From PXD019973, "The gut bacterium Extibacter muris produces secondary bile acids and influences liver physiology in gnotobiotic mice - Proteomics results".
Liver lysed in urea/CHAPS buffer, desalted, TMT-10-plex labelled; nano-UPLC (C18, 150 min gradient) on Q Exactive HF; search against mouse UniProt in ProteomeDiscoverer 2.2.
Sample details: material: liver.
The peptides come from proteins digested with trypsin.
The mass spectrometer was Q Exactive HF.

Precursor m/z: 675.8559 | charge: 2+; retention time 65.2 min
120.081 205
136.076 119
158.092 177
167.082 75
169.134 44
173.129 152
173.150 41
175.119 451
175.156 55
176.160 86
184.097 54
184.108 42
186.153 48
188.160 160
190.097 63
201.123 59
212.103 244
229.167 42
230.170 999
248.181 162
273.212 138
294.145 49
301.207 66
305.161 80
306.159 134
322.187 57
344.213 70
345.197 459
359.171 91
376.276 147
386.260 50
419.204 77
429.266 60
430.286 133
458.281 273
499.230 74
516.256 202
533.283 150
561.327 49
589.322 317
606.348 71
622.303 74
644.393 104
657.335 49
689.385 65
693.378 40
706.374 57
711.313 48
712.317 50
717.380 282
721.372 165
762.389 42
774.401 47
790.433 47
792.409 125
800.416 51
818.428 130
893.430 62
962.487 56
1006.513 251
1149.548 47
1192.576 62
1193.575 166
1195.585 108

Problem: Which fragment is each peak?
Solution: 120.081 [imm. F], 158.092 [y1-NH3], 175.119 [y1], 184.108 [int(PN-CO)], 212.103 [int(PN)], 230.170 [tag ion], 305.161 [y2-NH3], 322.187 [y2], 345.197 [b1], 359.171 [int(PNF)], 419.204 [y3-NH3], 430.286 [a2], 458.281 [b2], 516.256 [y4-NH3], 533.283 [y4], 561.327 [a3], 589.322 [b3], 689.385 [a4], 717.380 [b4], 762.389 [y6], 790.433 [a5], 800.416 [b5-H2O], 818.428 [b5], 893.430 [y7], 1006.513 [y8]

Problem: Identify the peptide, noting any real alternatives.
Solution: (tmt)-DLMQTPNFR
How sure: very strong, 99%

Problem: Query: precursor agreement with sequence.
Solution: Expected m/z 675.8555; deviation +0.6 ppm.

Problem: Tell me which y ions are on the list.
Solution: y1, y2, y4, y6, y7 and y8.